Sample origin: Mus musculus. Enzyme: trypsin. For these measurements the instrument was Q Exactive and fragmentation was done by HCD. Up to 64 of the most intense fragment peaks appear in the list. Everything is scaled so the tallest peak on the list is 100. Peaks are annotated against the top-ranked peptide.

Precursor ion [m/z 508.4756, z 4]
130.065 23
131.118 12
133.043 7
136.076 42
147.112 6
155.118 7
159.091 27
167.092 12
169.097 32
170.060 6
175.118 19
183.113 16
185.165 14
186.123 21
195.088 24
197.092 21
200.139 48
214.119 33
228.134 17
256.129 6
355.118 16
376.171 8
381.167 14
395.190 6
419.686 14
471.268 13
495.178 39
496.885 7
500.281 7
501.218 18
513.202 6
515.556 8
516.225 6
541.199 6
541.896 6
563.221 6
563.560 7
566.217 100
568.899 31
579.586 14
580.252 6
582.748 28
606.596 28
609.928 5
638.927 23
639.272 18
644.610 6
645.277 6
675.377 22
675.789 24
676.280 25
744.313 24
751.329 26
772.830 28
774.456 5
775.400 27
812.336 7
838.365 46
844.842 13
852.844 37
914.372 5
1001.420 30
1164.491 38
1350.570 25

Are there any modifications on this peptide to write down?
Yes, the peptide carries carbamidomethylation on C4, carbamidomethylation on K11, carbamidomethylation on C13 and carbamidomethylation on C14.

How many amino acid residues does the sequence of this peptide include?
15 residues long.

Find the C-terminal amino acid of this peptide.
Residue: arginine (R).

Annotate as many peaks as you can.
m/z 175.118: y1 +R
m/z 495.178: y3 +C[Carbamidomethyl]C[Carbamidomethyl]
m/z 566.217: y4 +A
m/z 751.329: y5 +K[Carbamidomethyl]
m/z 376.171: y5^2
m/z 838.365: y6 +S
m/z 419.686: y6^2
m/z 1001.420: y7 +Y
m/z 501.218: y7^2
m/z 1164.491: y8 +Y
m/z 582.748: y8^2
m/z 1350.570: y9 +W
m/z 675.789: y9^2
m/z 744.313: y10^2 +H
m/z 772.830: y11^2 +G
m/z 515.556: y11^3
m/z 852.844: y12^2 +C[Carbamidomethyl]
m/z 568.899: y12^3
m/z 606.596: y13^3 +L
m/z 644.610: y14^3 +N
m/z 214.119: b2 +VN
m/z 197.092: b2-17
m/z 186.123: a2
m/z 167.092: int(GH-28)
m/z 195.088: int(GH)
m/z 200.139: int(NL-28)
m/z 228.134: int(NL)
m/z 355.118: int(C[Carbamidomethyl]GH)
m/z 381.167: int(GHW)
m/z 541.199: int(C[Carbamidomethyl]GHW)
m/z 133.043: immonium C(cam)
m/z 136.076: immonium Y
m/z 159.091: immonium W

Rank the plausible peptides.
VNLC[Carbamidomethyl]GHWYYSK[Carbamidomethyl]AC[Carbamidomethyl]C[Carbamidomethyl]R
Estimated confidence: strong

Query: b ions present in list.
b2.